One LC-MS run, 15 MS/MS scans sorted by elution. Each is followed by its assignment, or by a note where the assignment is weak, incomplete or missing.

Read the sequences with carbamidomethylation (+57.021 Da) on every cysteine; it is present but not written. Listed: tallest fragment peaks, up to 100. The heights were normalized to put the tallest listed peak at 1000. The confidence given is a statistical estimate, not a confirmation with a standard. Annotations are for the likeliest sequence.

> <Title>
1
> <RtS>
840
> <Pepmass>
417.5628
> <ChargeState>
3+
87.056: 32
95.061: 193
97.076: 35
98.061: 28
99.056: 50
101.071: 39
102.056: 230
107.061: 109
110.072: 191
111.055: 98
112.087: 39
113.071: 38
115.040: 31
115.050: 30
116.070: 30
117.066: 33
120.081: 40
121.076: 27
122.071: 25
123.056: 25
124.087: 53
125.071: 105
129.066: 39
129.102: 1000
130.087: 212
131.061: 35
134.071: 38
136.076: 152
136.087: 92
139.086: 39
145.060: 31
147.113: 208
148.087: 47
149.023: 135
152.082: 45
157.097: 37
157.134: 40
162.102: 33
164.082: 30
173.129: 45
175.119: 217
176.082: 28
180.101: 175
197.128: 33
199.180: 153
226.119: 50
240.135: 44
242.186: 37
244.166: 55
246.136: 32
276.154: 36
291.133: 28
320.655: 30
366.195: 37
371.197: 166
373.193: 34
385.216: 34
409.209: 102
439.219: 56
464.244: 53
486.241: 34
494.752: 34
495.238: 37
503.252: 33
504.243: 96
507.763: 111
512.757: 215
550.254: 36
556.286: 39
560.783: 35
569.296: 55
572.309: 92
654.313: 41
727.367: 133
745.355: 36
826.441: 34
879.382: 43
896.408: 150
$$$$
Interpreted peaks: imm(N) (87.056); imm(Q) (101.071); imm(E) (102.056); y_1-H2O (129.102); y_1-NH3 (130.087); imm(Y) (136.076); y_1 (147.113); a_2 (199.180); y_2 (276.154); y_3 (439.219); y_8-NH3(2+) (504.243); y_8(2+) (512.757); y_4-NH3 (550.254); y_9-NH3(2+) (560.783); y_9(2+) (569.296); y_5 (654.313); y_7-NH3 (879.382); y_7 (896.408)
Proposed peptide: LLKNQSQYEK (secure)
Mass error: -0.1 ppm; Order not fixed by the main ion series: N4-Q5, S6-Q7

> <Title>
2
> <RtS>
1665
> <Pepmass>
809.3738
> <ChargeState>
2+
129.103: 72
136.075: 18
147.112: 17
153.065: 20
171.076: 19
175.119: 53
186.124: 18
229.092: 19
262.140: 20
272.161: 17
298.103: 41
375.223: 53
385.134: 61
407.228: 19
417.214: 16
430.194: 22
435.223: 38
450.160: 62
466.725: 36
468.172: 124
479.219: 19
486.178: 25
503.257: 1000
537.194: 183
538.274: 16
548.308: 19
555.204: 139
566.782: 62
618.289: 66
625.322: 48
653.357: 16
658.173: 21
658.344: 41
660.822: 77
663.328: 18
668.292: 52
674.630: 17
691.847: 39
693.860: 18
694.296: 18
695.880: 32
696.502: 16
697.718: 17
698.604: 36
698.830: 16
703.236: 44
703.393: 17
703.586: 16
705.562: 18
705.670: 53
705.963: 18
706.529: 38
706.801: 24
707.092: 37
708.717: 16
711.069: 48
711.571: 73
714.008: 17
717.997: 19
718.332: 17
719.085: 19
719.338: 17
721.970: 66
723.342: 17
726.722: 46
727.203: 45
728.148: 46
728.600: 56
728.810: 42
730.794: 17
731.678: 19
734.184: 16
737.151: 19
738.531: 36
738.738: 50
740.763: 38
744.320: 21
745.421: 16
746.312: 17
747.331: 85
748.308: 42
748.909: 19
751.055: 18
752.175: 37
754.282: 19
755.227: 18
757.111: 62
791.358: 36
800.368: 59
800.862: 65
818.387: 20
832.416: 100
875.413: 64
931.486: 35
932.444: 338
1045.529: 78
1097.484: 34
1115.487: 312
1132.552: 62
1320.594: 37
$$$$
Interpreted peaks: y_1 (175.119); int GK (186.124); b_3 (298.103); b_4 (385.134); int GKED (430.194); y_9(2+) (466.725); b_5-H2O (468.172); b_5 (486.178); y_5 (503.257); b_6-H2O (555.204); y_11(2+) (566.782); y_6 (618.289); y_13(2+) (660.822); b_7-H2O (668.292); y_14(2+) (718.332); y_7 (747.331); p-H2O(2+) (800.368); p-NH3(2+) (800.862); y_8 (875.413); y_9 (932.444); y_10 (1045.529); b_11-H2O (1097.484); b_11 (1115.487); y_11 (1132.552)
Proposed peptide: (pyro)-QADSTSIGKEDPGSSR (secure)
Mass error: +3.2 ppm; Order not fixed by the main ion series: Q1-A2, P12-S15

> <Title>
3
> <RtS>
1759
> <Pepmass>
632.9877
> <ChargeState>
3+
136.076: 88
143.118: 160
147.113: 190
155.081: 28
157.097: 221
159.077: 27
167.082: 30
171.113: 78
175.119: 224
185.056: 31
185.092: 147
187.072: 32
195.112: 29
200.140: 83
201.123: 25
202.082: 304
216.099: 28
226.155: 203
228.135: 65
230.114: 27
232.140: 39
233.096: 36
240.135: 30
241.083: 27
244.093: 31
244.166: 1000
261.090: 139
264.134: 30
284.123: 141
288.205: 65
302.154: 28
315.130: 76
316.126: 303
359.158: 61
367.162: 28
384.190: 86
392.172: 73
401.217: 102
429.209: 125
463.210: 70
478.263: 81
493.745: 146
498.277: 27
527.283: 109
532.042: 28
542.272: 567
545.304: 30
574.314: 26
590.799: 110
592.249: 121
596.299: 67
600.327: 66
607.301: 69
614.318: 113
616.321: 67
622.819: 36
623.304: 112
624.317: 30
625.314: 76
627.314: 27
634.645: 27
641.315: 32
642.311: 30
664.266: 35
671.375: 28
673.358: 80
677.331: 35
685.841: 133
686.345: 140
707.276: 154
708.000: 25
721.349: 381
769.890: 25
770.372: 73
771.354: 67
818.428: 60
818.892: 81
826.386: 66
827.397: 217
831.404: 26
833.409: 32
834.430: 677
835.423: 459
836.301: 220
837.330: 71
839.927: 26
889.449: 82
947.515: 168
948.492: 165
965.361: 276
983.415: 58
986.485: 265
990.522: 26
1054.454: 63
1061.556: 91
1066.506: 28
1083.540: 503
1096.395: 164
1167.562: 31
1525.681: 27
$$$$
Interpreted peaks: y_1 (147.113); y_2-H2O (226.155); y_2 (244.166); b_7-NH3(2+) (401.217); y_5 (527.283); b_5 (600.327); p-NH3(3+) (627.314); y_6 (642.311); b_6 (671.375); b_12-NH3(2+) (677.331); b_12(2+) (685.841); b_12(2+) isotope (686.345); b_14(2+) (769.890); y_7 (770.372); b_15-NH3(2+) (818.892); b_15(2+) (827.397); b_9 (990.522)
Proposed peptide: KTQELAFATHQDPADPK (secure)
Mass error: +1.9 ppm; Order not fixed by the main ion series: K1-L5, F7-T9, P13-A14
Likely interfering peptide: GIMEEDEACGR (2+, m/z 633.76): b_2 (171.113); y_1 (175.119); y_2 (232.140); b_3 (302.154); y_3 (392.172); y_4 (463.210); y_5 (592.249); y_6 (707.276); y_8 (965.361)

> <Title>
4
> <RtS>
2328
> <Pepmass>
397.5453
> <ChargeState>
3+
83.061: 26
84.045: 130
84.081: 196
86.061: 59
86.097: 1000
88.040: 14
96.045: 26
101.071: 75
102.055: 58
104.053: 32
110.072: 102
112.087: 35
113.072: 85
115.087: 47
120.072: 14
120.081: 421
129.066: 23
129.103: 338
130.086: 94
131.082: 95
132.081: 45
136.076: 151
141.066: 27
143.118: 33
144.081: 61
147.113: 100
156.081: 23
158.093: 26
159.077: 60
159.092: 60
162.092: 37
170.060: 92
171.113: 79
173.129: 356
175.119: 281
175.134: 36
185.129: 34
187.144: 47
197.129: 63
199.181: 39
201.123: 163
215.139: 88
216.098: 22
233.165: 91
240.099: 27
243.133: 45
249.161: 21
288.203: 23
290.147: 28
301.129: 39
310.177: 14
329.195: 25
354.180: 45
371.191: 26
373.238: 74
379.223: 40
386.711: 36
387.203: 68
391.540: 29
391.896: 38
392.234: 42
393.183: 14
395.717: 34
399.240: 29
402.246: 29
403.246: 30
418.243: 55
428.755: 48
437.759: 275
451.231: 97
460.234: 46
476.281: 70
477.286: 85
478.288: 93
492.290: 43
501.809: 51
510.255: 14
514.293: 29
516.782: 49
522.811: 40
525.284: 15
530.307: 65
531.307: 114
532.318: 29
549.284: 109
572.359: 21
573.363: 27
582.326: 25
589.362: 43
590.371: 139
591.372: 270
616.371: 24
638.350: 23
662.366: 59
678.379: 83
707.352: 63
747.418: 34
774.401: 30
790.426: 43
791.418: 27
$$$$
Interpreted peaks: imm(E-H2O) (84.045); imm(K-NH3) (84.081); imm(L/I) (86.097); imm(D) (88.040); imm(Q) (101.071); imm(E) (102.055); imm(M) (104.053); imm(R-NH3) (112.087); a_2 (131.082); b_2-H2O (141.066); y_1-NH3 (158.093); b_2 (159.077); y_1 (175.119); y_2 (290.147); int LEQ (371.191); y_6-H2O(2+) (386.711); y_6-NH3(2+) (387.203); p-H2O(3+) (391.540); y_6(2+) (395.717); y_3 (418.243); y_7-H2O(2+) (451.231); y_7(2+) (460.234); y_8(2+) (516.782); y_4 (549.284); y_5 (662.366); y_6 (790.426)
Proposed peptide: GTLEQIMKDR (secure)
Mass error: +1.3 ppm; Order not fixed by the main ion series: G1-T2

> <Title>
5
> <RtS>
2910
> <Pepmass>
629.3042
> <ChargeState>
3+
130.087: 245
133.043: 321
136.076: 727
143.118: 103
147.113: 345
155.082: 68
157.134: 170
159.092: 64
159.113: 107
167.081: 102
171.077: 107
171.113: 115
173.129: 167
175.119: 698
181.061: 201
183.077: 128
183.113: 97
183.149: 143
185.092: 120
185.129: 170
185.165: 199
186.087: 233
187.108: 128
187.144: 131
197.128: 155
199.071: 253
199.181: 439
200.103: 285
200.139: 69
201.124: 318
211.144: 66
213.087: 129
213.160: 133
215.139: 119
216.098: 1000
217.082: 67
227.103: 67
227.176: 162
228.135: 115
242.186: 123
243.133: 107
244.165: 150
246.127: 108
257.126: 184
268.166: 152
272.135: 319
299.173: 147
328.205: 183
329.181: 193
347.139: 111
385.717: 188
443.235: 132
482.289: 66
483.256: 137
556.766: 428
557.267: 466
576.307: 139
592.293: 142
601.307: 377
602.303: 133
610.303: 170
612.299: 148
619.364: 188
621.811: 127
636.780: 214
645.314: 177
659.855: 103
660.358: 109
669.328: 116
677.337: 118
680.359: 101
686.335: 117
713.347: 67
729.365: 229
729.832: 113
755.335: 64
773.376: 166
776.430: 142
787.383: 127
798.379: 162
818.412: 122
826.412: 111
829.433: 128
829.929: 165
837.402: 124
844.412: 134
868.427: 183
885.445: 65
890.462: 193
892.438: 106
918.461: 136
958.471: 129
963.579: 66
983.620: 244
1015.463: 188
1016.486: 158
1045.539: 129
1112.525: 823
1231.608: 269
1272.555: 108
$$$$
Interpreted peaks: y_1-NH3 (130.087); imm(C(cam)) (133.043); y_1 (147.113); b_2-NH3 (199.071); b_2 (216.098); b_3 (329.181); int SVC (347.139); y_9(2+) (556.766); y_9(2+) isotope (557.267); y_10(2+) (636.780); b_12(2+) (669.328); y_5 (686.335); y_12(2+) (729.832); y_6 (787.383); y_8 (1015.463); y_9 (1112.525); y_10 (1272.555)
Proposed peptide: SQIVSVCPPMTHLCEK (secure)
Mass error: +0.6 ppm; Order not fixed by the main ion series: S1-Q2, S5-V6, P9-M10, L13-E15
Likely interfering peptide: LIGQIKPELYQGTGPGGR (3+, m/z 628.68): y_1 (175.119); b_2 (227.176); y_5 (443.235); y_7 (601.307); y_8 (729.365); y_12 (1231.608)

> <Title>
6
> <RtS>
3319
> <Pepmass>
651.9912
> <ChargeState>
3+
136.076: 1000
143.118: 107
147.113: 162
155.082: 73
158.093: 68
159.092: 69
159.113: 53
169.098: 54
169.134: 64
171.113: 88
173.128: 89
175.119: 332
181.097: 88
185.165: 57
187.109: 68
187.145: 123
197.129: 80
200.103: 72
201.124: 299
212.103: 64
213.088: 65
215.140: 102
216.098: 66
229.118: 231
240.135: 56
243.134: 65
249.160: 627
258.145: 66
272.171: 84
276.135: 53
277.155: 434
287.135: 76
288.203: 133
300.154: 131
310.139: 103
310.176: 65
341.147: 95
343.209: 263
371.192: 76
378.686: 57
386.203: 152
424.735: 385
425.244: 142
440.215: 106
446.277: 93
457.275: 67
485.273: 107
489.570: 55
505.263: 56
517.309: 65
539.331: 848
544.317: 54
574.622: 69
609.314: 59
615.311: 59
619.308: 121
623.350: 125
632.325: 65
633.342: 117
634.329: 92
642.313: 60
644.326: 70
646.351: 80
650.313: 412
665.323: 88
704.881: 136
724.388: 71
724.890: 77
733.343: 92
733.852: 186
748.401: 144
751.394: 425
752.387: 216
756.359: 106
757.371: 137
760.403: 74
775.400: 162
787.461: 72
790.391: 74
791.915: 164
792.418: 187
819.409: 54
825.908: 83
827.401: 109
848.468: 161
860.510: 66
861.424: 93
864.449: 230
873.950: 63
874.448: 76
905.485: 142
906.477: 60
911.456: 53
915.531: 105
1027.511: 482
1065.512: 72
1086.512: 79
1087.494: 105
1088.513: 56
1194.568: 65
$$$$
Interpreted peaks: y_1-NH3 (158.093); a_2 (159.113); b_2-H2O (169.098); y_1 (175.119); b_2 (187.109); b_3-H2O (240.135); b_3 (258.145); int SAQ (287.135); int PPD (310.139); y_3 (343.209); b_4 (386.203); y_8(2+) (424.735); a_5 (457.275); b_5 (485.273); y_5 (539.331); b_6-NH3 (615.311); b_7 (760.403); y_8 (848.468); y_9 (905.485); y_10 (1065.512); y_11 (1194.568)
Proposed peptide: VSAQVFQECGPPDPVPAR (secure)
Mass error: +5.3 ppm; Order not fixed by the main ion series: V1-S2, F6-Q7, P11-D13, P14-V15, P16-A17

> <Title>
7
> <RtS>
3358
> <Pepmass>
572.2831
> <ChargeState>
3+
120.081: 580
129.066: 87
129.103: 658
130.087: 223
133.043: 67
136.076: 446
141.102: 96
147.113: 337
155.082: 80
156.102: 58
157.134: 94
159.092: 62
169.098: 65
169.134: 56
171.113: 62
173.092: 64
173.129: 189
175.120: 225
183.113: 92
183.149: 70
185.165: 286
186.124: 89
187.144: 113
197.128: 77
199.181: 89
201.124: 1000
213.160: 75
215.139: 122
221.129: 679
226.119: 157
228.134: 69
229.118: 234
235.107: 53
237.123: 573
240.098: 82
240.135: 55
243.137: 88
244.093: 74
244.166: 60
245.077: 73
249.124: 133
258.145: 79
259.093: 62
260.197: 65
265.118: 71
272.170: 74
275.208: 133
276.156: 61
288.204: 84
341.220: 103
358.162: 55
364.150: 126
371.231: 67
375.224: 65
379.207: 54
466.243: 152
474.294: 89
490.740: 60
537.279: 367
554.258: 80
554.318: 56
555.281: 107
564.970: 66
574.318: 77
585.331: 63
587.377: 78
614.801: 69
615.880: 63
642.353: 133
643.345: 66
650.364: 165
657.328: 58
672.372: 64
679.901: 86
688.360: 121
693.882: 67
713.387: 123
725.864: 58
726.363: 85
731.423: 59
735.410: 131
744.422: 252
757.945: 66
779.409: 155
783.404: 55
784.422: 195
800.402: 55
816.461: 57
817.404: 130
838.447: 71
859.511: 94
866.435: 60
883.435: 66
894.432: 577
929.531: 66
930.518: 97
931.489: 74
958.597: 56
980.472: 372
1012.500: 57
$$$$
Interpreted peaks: imm(F) (120.081); y_1-H2O (129.103); y_1-NH3 (130.087); imm(Y) (136.076); y_1 (147.113); a_2 (237.123); y_2-H2O (258.145); b_2 (265.118); y_2 (276.156); int EFS (364.150); y_8(2+) (490.740); y_5 (657.328); y_12(2+) (725.864); y_12(2+) isotope (726.363); y_8 (980.472)
Proposed peptide: TYDLNKPPEFSFEK (probable)
Mass error: +1.4 ppm; Order not fixed by the main ion series: T1-Y2, D3-K6, P7-E9, F10-F12

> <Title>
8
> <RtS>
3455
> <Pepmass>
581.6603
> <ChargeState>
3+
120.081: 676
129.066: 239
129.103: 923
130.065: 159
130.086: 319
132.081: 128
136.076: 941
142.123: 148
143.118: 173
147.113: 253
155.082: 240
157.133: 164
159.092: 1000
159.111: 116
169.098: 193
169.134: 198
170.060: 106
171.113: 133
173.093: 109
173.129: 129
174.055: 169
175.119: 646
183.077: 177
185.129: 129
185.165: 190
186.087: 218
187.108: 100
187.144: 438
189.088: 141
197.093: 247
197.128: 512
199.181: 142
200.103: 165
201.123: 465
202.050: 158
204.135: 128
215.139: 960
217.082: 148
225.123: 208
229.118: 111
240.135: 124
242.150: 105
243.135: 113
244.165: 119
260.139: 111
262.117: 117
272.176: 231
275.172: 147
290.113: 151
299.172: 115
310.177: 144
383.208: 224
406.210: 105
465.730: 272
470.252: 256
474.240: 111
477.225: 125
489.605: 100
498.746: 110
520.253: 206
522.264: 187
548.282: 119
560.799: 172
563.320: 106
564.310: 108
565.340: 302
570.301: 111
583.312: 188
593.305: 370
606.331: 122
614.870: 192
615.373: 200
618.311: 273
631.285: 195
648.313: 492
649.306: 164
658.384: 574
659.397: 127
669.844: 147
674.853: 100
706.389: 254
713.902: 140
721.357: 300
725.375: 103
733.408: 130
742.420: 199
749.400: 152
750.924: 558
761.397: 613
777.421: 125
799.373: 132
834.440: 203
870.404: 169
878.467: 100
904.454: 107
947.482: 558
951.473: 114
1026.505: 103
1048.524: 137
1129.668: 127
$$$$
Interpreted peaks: y_1 (175.119); a_2 (215.139); b_2-H2O (225.123); b_2 (243.135); y_9(2+) (565.340); y_10(2+) (614.870); y_10(2+) isotope (615.373); y_11(2+) (658.384); y_12-NH3(2+) (713.902); y_13-NH3(2+) (742.420); y_13(2+) (750.924); y_9 (1129.668)
Proposed peptide: EIGQSVDEVEKLIKR (probable)
Mass error: +0.9 ppm; Order not fixed by the main ion series: E1-I2, G3-Q4, D7-K14

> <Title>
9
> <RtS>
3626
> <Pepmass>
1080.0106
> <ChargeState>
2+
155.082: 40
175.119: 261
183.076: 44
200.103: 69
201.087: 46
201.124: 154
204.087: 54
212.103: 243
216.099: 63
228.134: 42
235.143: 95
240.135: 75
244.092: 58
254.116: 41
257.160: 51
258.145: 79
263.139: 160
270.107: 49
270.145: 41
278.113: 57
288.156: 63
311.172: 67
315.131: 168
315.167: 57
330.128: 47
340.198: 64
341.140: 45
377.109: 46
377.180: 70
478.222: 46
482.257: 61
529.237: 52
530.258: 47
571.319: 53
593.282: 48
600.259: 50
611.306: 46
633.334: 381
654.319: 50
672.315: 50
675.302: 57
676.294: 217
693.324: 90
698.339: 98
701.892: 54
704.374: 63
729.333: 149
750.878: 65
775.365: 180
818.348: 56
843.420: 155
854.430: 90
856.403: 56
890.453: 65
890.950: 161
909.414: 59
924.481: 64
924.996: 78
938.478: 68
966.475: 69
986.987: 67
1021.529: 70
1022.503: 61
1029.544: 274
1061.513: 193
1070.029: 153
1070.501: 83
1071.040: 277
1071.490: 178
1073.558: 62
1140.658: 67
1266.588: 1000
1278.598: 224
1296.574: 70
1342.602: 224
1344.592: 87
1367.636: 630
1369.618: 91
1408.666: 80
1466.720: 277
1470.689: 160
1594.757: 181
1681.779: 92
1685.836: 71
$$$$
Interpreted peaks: int SGA (216.099); int GAV (228.134); a_2 (235.143); b_2 (263.139); int SGAV (315.167); b_3 (377.180); b_4 (478.222); y_4 (482.257); y_5-H2O (593.282); y_5 (611.306); b_7-H2O (675.302); b_7-NH3 (676.294); b_7 (693.324); y_6 (698.339); b_8-NH3 (775.365); y_8-NH3 (909.414); p-NH3(2+) (1071.490); y_11 (1266.588); y_12 (1367.636); y_13 (1466.720); y_15 (1594.757); y_16 (1681.779)
Proposed peptide: VYNTSGAVTPQDDLSEFTSK (secure)
Mass error: +0.0 ppm; Order not fixed by the main ion series: V1-Y2, G6-A7, P10-L14, F17-K20

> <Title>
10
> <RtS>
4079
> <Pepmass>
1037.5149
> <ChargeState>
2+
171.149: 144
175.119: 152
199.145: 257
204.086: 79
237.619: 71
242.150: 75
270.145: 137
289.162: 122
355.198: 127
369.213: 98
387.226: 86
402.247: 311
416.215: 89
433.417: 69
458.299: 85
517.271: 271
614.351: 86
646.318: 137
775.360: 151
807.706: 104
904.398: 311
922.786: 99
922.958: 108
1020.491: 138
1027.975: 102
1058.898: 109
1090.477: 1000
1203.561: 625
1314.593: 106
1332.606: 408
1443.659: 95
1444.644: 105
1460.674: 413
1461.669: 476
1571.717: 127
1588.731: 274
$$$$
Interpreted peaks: a_2 (171.149); y_1 (175.119); b_2 (199.145); int LQ (242.150); y_2 (289.162); b_4-H2O (355.198); int VSSL (387.226); y_3 (402.247); int SSLQ (416.215); y_4 (517.271); b_6 (614.351); y_5 (646.318); y_6 (775.360); y_7 (904.398); y_8 (1090.477); y_9 (1203.561); y_10-H2O (1314.593); y_10 (1332.606); y_11-NH3 (1443.659); y_11 (1460.674); y_11 isotope (1461.669); y_12-NH3 (1571.717); y_12 (1588.731)
Proposed peptide: VVSSLQQEIWEEEDLNR (secure)
Mass error: +6.6 ppm; Order not fixed by the main ion series: S3-L5

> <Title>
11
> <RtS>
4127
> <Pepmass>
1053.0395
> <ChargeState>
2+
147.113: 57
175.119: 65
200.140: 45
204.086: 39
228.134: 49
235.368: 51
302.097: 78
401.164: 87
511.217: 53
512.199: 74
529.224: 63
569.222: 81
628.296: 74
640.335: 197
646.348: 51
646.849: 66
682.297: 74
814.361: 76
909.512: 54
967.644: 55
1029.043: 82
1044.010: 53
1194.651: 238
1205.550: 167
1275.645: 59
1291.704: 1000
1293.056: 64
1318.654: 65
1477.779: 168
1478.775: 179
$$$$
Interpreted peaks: y_1 (147.113); a_2 (200.140); b_2 (228.134); int DEG (302.097); int VDEG (401.164); b_5-H2O (511.217); b_5-NH3 (512.199); b_5 (529.224); b_6 (628.296); y_12(2+) (646.348); y_12(2+) isotope (646.849); b_7 (814.361); y_11 (1194.651); y_12 (1291.704); y_13 (1477.779); y_13 isotope (1478.775)
Proposed peptide: QVDEGVWPPPNNLLSQSPK (probable)
Mass error: +2.6 ppm; Order not fixed by the main ion series: Q1-V2, D3-G5, P9-P18

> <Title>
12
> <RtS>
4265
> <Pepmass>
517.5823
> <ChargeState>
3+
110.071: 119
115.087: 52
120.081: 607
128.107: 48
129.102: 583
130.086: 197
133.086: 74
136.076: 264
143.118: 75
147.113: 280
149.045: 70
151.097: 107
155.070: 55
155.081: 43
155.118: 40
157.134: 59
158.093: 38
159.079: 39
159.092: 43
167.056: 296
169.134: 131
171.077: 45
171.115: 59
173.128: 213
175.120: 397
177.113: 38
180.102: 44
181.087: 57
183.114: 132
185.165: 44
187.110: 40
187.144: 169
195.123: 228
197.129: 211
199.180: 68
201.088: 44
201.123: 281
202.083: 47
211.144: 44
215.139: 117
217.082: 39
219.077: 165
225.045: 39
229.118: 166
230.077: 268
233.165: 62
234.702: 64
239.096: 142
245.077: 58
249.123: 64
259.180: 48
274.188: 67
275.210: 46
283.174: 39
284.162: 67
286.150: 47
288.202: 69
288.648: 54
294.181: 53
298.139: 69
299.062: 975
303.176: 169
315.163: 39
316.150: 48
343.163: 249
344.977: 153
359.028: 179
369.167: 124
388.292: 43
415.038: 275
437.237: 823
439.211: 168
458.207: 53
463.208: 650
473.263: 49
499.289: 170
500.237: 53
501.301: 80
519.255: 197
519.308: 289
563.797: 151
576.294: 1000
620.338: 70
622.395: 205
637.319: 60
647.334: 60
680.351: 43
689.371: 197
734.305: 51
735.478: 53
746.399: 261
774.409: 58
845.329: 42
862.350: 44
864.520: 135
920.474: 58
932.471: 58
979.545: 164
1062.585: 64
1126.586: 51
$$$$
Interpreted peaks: imm(F) (120.081); y_1-NH3 (158.093); y_1 (175.120); a_2 (202.083); b_2 (230.077); y_2-NH3 (286.150); y_4(2+) (288.648); y_2 (303.176); a_3 (315.163); b_3 (343.163); y_3 (463.208); y_4 (576.294); y_5 (689.371); b_6 (734.305); y_6 (746.399); b_8-NH3 (845.329); b_8 (862.350); y_8 (932.471)
Proposed peptide: NDIFEDAGILCQR (secure)
Mass error: +3.6 ppm; Order not fixed by the main ion series: N1-D2, F4-E5

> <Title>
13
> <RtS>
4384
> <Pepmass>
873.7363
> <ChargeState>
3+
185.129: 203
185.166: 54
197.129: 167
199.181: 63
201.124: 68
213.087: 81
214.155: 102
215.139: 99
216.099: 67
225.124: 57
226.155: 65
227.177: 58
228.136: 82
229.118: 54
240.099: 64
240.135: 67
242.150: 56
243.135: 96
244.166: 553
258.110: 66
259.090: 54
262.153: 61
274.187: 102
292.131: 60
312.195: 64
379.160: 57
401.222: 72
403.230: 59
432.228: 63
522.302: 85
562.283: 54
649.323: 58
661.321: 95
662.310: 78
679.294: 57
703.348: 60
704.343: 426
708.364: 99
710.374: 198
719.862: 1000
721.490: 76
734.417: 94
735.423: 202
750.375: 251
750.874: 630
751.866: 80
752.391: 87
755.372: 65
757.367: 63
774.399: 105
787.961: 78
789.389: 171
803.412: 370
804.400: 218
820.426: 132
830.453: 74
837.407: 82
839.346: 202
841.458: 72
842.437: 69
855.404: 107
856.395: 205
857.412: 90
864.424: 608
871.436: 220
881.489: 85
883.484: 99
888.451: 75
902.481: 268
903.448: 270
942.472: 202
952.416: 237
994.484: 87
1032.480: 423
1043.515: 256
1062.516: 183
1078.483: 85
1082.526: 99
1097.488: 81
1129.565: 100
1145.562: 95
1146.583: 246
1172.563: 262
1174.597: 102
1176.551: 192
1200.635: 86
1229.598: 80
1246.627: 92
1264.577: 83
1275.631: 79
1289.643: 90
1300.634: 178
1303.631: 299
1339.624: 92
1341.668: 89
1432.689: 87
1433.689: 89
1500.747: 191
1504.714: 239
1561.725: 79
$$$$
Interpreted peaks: b_2 (216.099); y_2-H2O (226.155); y_2 (244.166); y_4 (432.228); y_7 (704.343); y_8 (803.412); y_9 (902.481); b_8 (952.416); y_10 (1062.516); y_11 (1176.551); y_12 (1289.643)
Proposed peptide: SQM(ox)ESM(ox)LISGYALNCVVGSQGMPK (probable)
Mass error: +0.8 ppm; Order not fixed by the main ion series: S1-Q2, M3-I8, S9-A12, G18-Q20, G21-M22, P23-K24
Likely interfering peptide: AIEEGTLEEIEEEVR (2+, m/z 873.42): b_2 (185.129); y_2 (274.187); y_3 (403.230); y_5 (661.321); y_6 (774.399); y_7 (903.448); y_10 (1246.627); y_12 (1432.689); y_13 (1561.725)

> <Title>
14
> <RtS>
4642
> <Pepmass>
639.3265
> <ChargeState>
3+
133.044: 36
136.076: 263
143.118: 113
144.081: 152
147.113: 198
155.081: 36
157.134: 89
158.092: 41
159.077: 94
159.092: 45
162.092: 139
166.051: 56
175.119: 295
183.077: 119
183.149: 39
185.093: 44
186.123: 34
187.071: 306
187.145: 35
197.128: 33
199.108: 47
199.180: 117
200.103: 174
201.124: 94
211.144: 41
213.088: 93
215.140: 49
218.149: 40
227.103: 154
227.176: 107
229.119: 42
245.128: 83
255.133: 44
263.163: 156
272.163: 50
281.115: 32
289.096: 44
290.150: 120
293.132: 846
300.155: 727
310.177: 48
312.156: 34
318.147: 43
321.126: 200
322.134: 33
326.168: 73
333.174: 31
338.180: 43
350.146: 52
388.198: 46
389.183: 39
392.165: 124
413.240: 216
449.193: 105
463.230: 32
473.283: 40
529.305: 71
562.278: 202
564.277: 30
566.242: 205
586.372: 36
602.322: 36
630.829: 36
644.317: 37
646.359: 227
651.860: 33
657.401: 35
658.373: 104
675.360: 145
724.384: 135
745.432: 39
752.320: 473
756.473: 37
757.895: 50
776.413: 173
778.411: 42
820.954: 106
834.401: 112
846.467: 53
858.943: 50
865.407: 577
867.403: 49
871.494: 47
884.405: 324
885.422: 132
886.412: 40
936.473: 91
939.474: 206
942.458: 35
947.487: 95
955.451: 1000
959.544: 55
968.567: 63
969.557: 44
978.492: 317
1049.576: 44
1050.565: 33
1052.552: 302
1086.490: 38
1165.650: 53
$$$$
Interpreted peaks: imm(C(cam)) (133.044); imm(Y) (136.076); y_1-NH3 (158.092); y_1 (175.119); b_2-NH3 (183.077); b_2 (200.103); y_5(2+) (338.180); y_3 (449.193); y_4 (562.278); y_10(2+) (651.860); y_5 (675.360); y_12(2+) (757.895); y_6 (776.413); y_14(2+) (858.943); y_7 (939.474); y_8 (1052.552); y_9 (1165.650)
Proposed peptide: AQTTPDHILYTLLNCR (uncertain); or AQTTPDHLLYTLLNCR (uncertain)
Leucine and isoleucine cannot be told apart here.
Likely interfering peptide: DALLLWCQMK (2+, m/z 639.32): y_1 (147.113); b_2 (187.071); b_3 (300.155); b_4 (413.240); y_4 (566.242); y_5 (752.320); y_6 (865.407); y_7 (978.492)

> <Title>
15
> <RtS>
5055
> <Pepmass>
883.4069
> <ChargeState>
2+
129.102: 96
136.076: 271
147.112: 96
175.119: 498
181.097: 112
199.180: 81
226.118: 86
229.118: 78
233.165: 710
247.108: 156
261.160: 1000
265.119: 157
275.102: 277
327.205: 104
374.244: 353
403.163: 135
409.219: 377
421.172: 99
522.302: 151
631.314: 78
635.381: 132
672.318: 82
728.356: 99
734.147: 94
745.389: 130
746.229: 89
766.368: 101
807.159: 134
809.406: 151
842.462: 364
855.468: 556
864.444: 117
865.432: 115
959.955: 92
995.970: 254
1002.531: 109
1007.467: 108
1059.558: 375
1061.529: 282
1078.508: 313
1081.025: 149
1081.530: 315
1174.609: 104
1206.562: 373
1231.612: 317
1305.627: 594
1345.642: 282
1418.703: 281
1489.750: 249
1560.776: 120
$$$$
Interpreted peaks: imm(Y) (136.076); y_1 (175.119); a_2 (265.119); b_2-H2O (275.102); b_3-H2O (403.163); y_3 (409.219); b_3 (421.172); y_4 (522.302); y_5 (635.381); y_13-H2O(2+) (728.356); y_7 (855.468); y_8 (1002.531); y_9 (1059.558); y_10 (1174.609); y_11 (1231.612); y_12 (1345.642)
Proposed peptide: EYQNGDGFGYLLSFR (probable)
Mass error: -6.5 ppm; Order not fixed by the main ion series: E1-Q3, G9-Y10, S13-F14

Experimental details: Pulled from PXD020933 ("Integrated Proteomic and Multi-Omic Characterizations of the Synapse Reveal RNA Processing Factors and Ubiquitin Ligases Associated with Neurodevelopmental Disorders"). The study covers Homo sapiens and Mus musculus. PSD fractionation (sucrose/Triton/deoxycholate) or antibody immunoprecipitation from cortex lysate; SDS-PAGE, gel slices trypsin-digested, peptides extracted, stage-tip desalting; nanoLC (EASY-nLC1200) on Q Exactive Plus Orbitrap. Sample conditions: strain: hiPSC-derived induced neurons; material: induced neurons; time: 3 weeks; extract: postsynaptic density fraction. Digestion enzyme: trypsin. These are HCD spectra.